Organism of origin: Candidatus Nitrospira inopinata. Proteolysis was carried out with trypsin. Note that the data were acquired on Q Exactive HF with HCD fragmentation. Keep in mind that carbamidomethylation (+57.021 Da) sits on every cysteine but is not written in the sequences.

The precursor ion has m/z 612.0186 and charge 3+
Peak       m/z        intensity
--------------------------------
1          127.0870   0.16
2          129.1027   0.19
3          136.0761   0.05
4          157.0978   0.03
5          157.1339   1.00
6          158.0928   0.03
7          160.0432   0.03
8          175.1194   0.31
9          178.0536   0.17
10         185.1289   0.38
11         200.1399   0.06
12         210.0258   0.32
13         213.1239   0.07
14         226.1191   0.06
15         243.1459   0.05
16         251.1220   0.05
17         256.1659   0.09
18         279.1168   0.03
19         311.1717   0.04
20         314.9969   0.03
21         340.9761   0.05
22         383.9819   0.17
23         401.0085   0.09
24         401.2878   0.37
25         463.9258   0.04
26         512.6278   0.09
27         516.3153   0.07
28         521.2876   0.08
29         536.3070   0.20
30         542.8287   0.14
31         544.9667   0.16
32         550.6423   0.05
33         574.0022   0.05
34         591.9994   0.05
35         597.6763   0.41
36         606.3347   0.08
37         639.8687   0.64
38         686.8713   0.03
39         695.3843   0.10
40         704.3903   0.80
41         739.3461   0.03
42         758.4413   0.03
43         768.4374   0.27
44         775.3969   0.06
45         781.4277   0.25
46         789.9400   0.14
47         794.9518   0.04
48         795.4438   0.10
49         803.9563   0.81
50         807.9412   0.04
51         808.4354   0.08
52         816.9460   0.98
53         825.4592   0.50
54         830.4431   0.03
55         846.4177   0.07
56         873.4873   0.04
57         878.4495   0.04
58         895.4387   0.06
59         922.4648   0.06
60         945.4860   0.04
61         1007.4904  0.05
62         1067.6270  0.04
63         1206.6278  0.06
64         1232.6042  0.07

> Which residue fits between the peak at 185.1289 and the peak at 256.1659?
The observed gap, 71.0370, agrees with the residue mass of alanine (A), 71.0371.

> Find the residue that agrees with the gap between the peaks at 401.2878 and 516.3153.
The two peaks differ by 115.0275; this matches aspartate (D), residue mass 115.0269.

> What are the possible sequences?
AIAK[Carbamyl]EGHGLRLEDLLR (prob. 0.90)

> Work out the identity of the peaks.
175.12 = y1, 401.29 = y3, 516.32 = y4, 758.44 = y6, 542.83 = y9 2+, 639.87 = y11 2+, 704.39 = y12 2+, 789.94 = y13 2+, 825.46 = y14 2+, 550.64 = y14 3+, 185.13 = b2, 256.17 = b3, 158.09 = y1-NH3, 1067.63 = y9-NH3, 695.38 = y12-H2O 2+, 781.43 = y13-NH3 2+, 816.95 = y14-NH3 2+, 873.49 = y15-NH3 2+, 157.13 = a2, 606.33 = parent-NH3 3+, 243.15 = internal AK[Carbamyl]